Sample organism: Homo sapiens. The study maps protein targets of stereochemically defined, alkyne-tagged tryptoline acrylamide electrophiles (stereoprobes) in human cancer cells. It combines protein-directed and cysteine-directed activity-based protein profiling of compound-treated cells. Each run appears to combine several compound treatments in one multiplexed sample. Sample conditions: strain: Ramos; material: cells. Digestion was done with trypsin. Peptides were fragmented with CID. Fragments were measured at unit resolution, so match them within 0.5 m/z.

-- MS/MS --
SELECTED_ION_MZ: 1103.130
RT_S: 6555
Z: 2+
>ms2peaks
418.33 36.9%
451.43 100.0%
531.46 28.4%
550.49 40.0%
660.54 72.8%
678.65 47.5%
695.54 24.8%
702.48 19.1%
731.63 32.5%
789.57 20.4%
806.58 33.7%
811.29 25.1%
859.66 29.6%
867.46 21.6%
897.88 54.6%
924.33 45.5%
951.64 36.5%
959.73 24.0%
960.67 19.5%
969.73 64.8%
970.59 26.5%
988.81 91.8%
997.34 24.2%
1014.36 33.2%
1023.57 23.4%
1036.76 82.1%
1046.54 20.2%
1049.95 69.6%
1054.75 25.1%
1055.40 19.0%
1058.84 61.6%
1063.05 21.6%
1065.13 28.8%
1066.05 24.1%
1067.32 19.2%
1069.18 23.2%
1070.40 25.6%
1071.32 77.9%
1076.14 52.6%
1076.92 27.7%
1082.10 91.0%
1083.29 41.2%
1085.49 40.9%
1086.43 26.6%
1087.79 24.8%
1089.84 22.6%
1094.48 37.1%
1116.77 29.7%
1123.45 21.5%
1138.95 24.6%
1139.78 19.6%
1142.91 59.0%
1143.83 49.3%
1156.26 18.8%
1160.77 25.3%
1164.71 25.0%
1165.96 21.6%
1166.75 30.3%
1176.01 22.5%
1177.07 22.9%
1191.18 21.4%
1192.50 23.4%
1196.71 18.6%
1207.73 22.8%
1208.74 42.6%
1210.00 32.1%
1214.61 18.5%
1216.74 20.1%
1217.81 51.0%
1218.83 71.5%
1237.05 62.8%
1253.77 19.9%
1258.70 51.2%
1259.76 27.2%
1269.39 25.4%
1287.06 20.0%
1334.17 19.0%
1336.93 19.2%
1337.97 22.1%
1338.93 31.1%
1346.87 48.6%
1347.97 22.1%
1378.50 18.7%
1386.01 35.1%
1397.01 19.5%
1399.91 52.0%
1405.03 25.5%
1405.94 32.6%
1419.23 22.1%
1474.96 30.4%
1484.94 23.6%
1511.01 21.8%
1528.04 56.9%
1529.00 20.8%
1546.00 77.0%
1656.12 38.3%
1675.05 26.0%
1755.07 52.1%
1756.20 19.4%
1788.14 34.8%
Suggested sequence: [TMTpro]-ILEAQETFYQQVK[TMTpro] (0.99)
Mods: a TMTpro tag on the N-terminus and a TMTpro tag on K13
Chemical formula: C89[13C]14H163N19[15N]4O29
Organism: Homo sapiens
Measured neutral mass: 2204.245 Da
Peaks accounted for: y1 (451.43); b6 (988.81); y10 (1546.00); b3 (660.54); b8-H2O (1218.83); y5 (969.73); b10 (1528.04); b12 (1755.07); b9 (1399.91); y7 (1217.81); y8 (1346.87); y3 (678.65); y2 (550.49); b11 (1656.12); p-H2O++ (1094.48); b1 (418.33); y5-H2O (951.64); y12 (1788.14); y4 (806.58); b4 (731.63); y9 (1474.96); y6 (1116.77); b5 (859.66); b2 (531.46); y5 isotope (970.59); y11 (1675.05); b7 (1089.84); y8 isotope (1347.97); b10-NH3 (1511.01); b10 isotope (1529.00); b12 isotope (1756.20)